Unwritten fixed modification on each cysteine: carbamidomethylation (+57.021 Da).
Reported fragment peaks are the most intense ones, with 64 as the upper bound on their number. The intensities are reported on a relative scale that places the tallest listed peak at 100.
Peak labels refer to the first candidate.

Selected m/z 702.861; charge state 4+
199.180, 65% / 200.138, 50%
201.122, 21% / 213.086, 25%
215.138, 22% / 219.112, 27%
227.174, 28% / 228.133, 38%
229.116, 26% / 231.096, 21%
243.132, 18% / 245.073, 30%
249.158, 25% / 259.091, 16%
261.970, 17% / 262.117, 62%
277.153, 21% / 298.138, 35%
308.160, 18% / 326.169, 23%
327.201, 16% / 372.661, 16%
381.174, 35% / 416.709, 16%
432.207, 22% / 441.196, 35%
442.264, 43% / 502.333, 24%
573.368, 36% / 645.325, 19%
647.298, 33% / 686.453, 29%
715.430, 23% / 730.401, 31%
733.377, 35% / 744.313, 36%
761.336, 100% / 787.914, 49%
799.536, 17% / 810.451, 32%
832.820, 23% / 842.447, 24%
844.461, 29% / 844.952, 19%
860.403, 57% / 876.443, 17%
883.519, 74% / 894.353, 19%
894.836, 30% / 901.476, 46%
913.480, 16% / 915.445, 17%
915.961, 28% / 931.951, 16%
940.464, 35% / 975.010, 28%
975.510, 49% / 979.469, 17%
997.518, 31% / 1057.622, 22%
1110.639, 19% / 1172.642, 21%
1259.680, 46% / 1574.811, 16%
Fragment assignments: y4 = 502.333, y5 +A = 573.368, y6 +L = 686.453, y7 +L = 799.536, y9 +EE = 1057.622, y10 +D = 1172.642, y11 +S = 1259.680, y13(2+) +SL = 730.401, y14 +D = 1574.811, y14(2+) = 787.914, y15(2+) +I = 844.461, y16(2+) +N = 901.476, y17(2+) +F = 975.010, b4 = 432.207, b6 +TN = 647.298, b7 +N = 761.336, b7(2+) = 381.174, b8 +V = 860.403, b7-NH3 = 744.313, b7-NH3(2+) = 372.661, y17(2+) 13C = 975.510
Putative peptide: KSTDTNNVFNIDSLSDEELLANLKK
Estimated probability: 99%
Chemical formula: C120H198N32O45 | Calculated monoisotopic mass: 2807.4189 Da | Explained intensity: 38%

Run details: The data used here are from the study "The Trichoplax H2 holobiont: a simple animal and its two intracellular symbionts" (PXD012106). This one is from Trichoplax sp. H2. Sample conditions: material: whole animals. Cleaved with trypsin. Fragment spectra were generated by HCD and measured on Q Exactive.